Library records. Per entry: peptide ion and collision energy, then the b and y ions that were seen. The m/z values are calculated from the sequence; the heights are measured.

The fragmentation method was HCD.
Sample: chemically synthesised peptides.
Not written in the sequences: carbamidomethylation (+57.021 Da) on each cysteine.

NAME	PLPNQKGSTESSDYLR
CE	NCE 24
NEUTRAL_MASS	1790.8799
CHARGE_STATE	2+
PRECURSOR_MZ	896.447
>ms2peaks
175.119   2 [y(1)]; 211.144   1 [b(2)]
451.266   5 [y(3)]; 550.298   2 [b(5)]
678.393   3 [b(6)]; 685.831   1 [y(12)²⁺]
740.357   2 [y(6)]; 742.852   2 [y(13)²⁺]
791.379   100 [y(14)²⁺]; 847.921   6 [y(15)²⁺]
970.448   2 [y(8)]; 1057.480   2 [y(9)]
1114.501   10 [y(10)]; 1242.596   4 [y(11)]
1341.628   3 [b(13)]; 1370.655   1 [y(12)]
1484.698   1 [y(13)]; 1581.750   3 [y(14)]
//

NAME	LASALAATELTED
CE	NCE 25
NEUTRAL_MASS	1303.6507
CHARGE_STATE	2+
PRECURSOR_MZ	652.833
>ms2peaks
134.045   21 [y(1)]; 263.087   93 [y(2)]
343.198   5 [b(4)]; 364.135   86 [y(3)]
477.219   28 [y(4)]; 606.262   7 [y(5)]
699.404   18 [b(8)]; 828.446   54 [b(9)]
941.530   95 [b(10)]; 1042.578   100 [b(11)]
1171.620   5 [b(12)]; 1191.574   70 [y(12)]
//

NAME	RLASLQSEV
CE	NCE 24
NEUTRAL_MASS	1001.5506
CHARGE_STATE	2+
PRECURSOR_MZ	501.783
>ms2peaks
118.086   26 [y(1)]; 247.129   9 [y(2)]
270.192   2 [b(2)]; 271.176   3 [b(5)²⁺]
334.161   22 [y(3)]; 335.206   24 [b(6)²⁺]
341.230   8 [b(3)]; 378.722   19 [b(7)²⁺]
428.262   9 [b(4)]; 443.243   11 [b(8)²⁺]
462.219   4 [y(4)]; 541.346   37 [b(5)]
669.404   100 [b(6)]; 756.436   49 [b(7)]
885.479   67 [b(8)]
//

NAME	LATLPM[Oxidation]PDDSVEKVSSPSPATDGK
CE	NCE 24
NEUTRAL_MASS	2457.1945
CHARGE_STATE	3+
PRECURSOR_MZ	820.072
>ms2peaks
185.128   6 [b(2)]; 204.134   2 [y(2)]
286.176   18 [b(3)]; 399.260   7 [b(4)]
587.309   1 [y(12)²⁺]; 588.299   2 [y(6)]
643.348   2 [b(6)]; 744.881   2 [y(15)²⁺]
756.884   1 [b(14)²⁺]; 772.384   5 [y(8)]
802.394   2 [y(16)²⁺]; 859.416   3 [y(9)]
908.434   15 [y(18)²⁺]; 946.448   6 [y(10)]
981.952   3 [y(19)²⁺]; 1030.478   100 [y(20)²⁺]
1045.516   2 [y(11)]; 1087.020   5 [y(21)²⁺]
1137.544   8 [y(22)²⁺]; 1173.062   1 [y(23)²⁺]
//

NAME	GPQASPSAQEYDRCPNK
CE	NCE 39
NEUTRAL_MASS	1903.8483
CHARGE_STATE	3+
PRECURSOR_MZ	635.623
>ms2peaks
131.081   13 [y(2)²⁺]; 147.113   21 [y(1)]
155.081   100 [b(2)]; 261.156   11 [y(2)]
283.140   40 [b(3)]; 337.674   5 [y(5)²⁺]
354.177   21 [b(4)]; 358.208   42 [y(3)]
441.209   9 [b(5)]; 476.719   3 [y(7)²⁺]
518.239   16 [y(4)]; 541.240   5 [y(8)²⁺]
605.269   8 [y(9)²⁺]; 625.294   1 [b(7)]
640.788   20 [y(10)²⁺]; 674.340   66 [y(5)]
684.304   25 [y(11)²⁺]; 732.830   71 [y(12)²⁺]
776.346   26 [y(13)²⁺]; 789.367   34 [y(6)]
811.865   10 [y(14)²⁺]; 875.894   2 [y(15)²⁺]
952.431   59 [y(7)]; 953.432   23 [b(10)]
1081.473   65 [y(8)]; 1209.532   37 [y(9)]
1280.569   32 [y(10)]; 1367.601   36 [y(11)]
1464.654   18 [y(12)]; 1551.686   3 [y(13)]
//